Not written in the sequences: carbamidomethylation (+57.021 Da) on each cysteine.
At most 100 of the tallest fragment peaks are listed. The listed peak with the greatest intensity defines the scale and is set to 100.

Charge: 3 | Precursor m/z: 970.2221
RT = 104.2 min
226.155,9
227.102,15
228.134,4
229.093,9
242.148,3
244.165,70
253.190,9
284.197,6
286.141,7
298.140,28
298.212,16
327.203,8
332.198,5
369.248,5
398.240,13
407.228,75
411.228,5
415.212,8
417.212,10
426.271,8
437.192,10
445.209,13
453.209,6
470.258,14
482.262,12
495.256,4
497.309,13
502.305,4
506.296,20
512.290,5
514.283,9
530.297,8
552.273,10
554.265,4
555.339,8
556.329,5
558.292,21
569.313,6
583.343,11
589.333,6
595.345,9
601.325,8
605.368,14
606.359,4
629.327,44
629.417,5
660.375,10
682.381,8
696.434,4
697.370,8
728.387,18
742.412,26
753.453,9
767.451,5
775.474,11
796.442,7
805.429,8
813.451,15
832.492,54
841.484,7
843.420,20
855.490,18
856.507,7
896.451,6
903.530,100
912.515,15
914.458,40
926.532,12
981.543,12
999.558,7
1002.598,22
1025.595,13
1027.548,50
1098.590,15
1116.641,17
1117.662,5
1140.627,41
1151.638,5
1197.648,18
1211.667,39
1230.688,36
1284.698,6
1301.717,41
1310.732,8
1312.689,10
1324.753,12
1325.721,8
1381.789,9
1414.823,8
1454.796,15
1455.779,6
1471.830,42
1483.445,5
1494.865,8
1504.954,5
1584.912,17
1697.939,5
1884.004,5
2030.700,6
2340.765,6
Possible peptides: {"IAIPEAFLAVDAIIGIANNVAGGLVVYPK": "99%"}
Chemical formula: C137H222N32O37
Explained intensity: 61%
Bonds covered: 22 of 28
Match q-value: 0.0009
Protein match: Adenylosuccinate lyase (purB, E6MGQ6)
Position in protein: 332-360
Protein's organism: Pseudoramibacter alactolyticus
Stretches of unproven order: I1-I3, P4-A6, G23-L24, P28-K29
Ions assigned: y2-H2O (226.155), internal PE (227.102), internal VAG (228.134), internal NN (229.093), internal GIA (242.148), y2 (244.165), internal LAV (284.197), internal AVD (286.141), internal PEA (298.140), b3 (298.212), internal GGLV (327.203), internal AFL (332.198), internal GLVV (369.248), y3 (407.228), internal PEAF (445.209), y4 (506.296), internal PEAFL (558.292), b6 (595.345), y5 (605.368), internal PEAFLA (629.327), b7 (742.412), y7 (775.474), y8 (832.492), b8 (855.490), y9 (903.530), b9 (926.532), y10 (1002.598), b10 (1025.595), y11 (1116.641), b11 (1140.627), b12 (1211.667), y12 (1230.688), y13-NH3 (1284.698), y13 (1301.717), b13 (1324.753), y14 (1414.823), y15-NH3 (1454.796), y15 (1471.830), b15 (1494.865), y16 (1584.912)

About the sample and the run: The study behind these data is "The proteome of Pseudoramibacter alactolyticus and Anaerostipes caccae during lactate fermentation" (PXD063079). The study's record names Anaerostipes caccae and Pseudoramibacter alactolyticus. The proteins were cleaved with trypsin. MS/MS on Q Exactive, fragmentation by HCD.